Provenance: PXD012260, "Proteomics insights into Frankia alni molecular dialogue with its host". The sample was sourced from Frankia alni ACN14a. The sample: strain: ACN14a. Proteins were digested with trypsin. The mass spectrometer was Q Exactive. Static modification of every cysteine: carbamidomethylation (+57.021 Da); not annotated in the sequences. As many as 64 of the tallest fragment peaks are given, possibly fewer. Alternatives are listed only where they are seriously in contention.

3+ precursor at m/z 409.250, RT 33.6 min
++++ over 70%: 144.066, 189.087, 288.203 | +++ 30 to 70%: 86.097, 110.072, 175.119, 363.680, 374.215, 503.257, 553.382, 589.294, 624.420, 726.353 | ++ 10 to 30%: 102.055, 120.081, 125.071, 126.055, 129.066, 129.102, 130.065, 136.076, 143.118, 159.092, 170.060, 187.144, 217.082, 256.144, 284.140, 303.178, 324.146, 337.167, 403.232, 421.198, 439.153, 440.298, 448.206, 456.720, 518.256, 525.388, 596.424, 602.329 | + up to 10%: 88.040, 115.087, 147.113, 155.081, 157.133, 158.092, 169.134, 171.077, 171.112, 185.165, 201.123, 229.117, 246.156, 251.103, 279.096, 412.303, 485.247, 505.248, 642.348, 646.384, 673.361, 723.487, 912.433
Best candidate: RLAVLAVEAGAR
How sure: near certain
PTMs: none
Theoretical neutral mass: 1224.7303 Da
Explained intensity: 33%
Cleavages seen: 8 of 11
Taxon: Frankia alni
Stretches of unproven order: R1-V4
Fragment ions:
m/z 86.097: immonium L/I
m/z 102.055: immonium E
m/z 158.092: y1-NH3
m/z 175.119: y1
m/z 246.156: y2
m/z 303.178: y3
m/z 374.215: y4
m/z 412.303: a4
m/z 440.298: b4
m/z 485.247: y5-H2O
m/z 503.257: y5
m/z 525.388: a5
m/z 553.382: b5
m/z 596.424: a6
m/z 602.329: y6
m/z 624.420: b6
m/z 673.361: y7
m/z 723.487: b7
Probably mixed in: DTPWHADDLR (3+, m/z 409.19): b2 217.082, y2 288.203, y3 403.232, y4 518.256, y5 589.294, y6 726.353, y7 912.433